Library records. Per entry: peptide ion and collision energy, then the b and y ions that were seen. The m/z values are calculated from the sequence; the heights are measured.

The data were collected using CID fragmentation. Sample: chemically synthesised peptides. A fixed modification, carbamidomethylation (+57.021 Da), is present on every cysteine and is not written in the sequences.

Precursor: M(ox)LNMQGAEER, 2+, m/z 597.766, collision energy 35
175.12 6 y1
261.13 27 b2
281.14 1 y5 2+
304.16 23 y2
345.16 1 y6 2+
375.17 24 b3
433.20 29 y3
504.24 14 y4
506.21 31 b4
524.25 3 y9 2+
561.26 100 y5
634.27 28 b5
689.32 50 y6
691.29 5 b6
762.33 9 b7
820.36 53 y7
891.37 8 b8
934.40 90 y8
1020.41 5 b9
1047.49 3 y9

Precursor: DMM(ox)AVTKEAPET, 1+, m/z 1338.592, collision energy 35
394.11 3 b3
417.20 1 y4
465.15 10 b4
546.24 2 y5
564.22 16 b5
665.26 15 b6
674.34 9 y6
775.38 18 y7
793.36 3 b7
874.45 3 y8
922.40 36 b8
945.49 3 y9
993.44 100 b9
1090.49 2 b10
1092.52 2 y10
1219.53 18 b11
1223.56 21 y11

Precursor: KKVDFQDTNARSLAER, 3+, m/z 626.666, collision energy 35
175.12 1 y1
188.10 1 y3 2+
236.15 1 b4 2+
257.20 2 b2
288.16 1 y5 2+
304.16 1 y2
356.27 2 b3
366.21 1 y6 2+
375.20 1 y3
401.73 1 y7 2+
431.23 1 b7 2+
458.75 1 y8 2+
471.29 5 b4
488.28 1 y4
509.28 32 y9 2+
566.79 4 y10 2+
574.29 1 b10 2+
575.31 2 y5
618.36 4 b5
630.82 1 y11 2+
652.34 1 b11 2+
695.86 2 b12 2+
704.35 48 y12 2+
731.42 1 y6
746.42 1 b6
752.40 1 b13 2+
761.87 44 y13 2+
787.92 1 b14 2+
802.45 3 y7
811.40 100 y14 2+
852.44 10 b15 2+
861.45 10 b7
875.45 47 y15 2+
916.50 1 y8
962.49 1 b8
1017.54 1 y9
1076.54 1 b9
1132.57 1 y10
1147.57 1 b10
1260.63 1 y11
1390.71 1 b12
1407.70 1 y12

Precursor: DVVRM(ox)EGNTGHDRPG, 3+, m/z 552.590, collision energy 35
165.10 1 y3 2+
173.09 8 y2
215.10 17 b2
291.14 69 y5 2+
309.16 6 b5 2+
314.17 6 b3
319.65 27 y6 2+
329.19 28 y3
370.18 40 y7 2+
402.19 10 b7 2+
427.20 19 y8 2+
444.22 100 y4
455.71 48 y9 2+
459.21 12 b8 2+
470.27 18 b4
509.73 50 b9 2+
520.23 65 y10 2+
538.25 23 b10 2+
581.28 77 y5
593.75 14 y11 2+
606.77 32 b11 2+
617.31 9 b5
638.30 97 y6
664.29 30 b12 2+
671.80 15 y12 2+
721.33 73 y13 2+
739.35 36 y7
742.34 45 b13 2+
746.35 34 b6
770.87 4 y14 2+
803.37 14 b7
853.39 17 y8
910.41 6 y9
917.41 28 b8
1018.46 8 b9
1039.46 1 y10
1075.48 17 b10
1186.49 1 y11

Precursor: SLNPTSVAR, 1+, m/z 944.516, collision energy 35
315.17 11 b3
345.22 7 y3
412.22 13 b4
432.26 25 y4
513.27 11 b5
533.30 13 y5
600.30 12 b6
630.36 100 y6
699.37 45 b7
744.40 19 y7
770.40 30 b8
857.48 10 y8

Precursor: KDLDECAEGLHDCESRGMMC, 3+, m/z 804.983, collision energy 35
244.13 3 b2
301.15 1 b5 2+
310.09 8 y2
357.21 3 b3
371.15 2 y6 2+
381.16 1 b6 2+
416.68 1 b7 2+
441.13 2 y3
472.24 13 b4
481.20 2 b8 2+
498.15 3 y4
566.25 11 b10 2+
573.20 3 y9 2+
601.28 7 b5
641.73 37 y10 2+
654.25 6 y5
692.30 24 b12 2+
698.27 10 y11 2+
726.78 27 y12 2+
741.28 34 y6
761.31 27 b6
772.31 25 b13 2+
791.30 11 y13 2+
826.82 8 y14 2+
832.35 3 b7
836.83 7 b14 2+
870.33 10 y7
880.35 2 b15 2+
906.83 16 y15 2+
958.40 8 b16 2+
961.39 14 b8
971.35 47 y16 2+
986.91 6 b17 2+
1018.41 8 b9
1028.87 33 y17 2+
1030.36 36 y8
1052.43 28 b18 2+
1085.41 48 y18 2+
1117.95 54 b19 2+
1131.50 24 b10
1142.92 100 y19 2+
1145.38 42 y9
1268.56 2 b11
1282.44 12 y10
1383.58 1 b12
1395.53 1 y11
1452.55 5 y12
1581.59 1 y13
1652.63 1 y14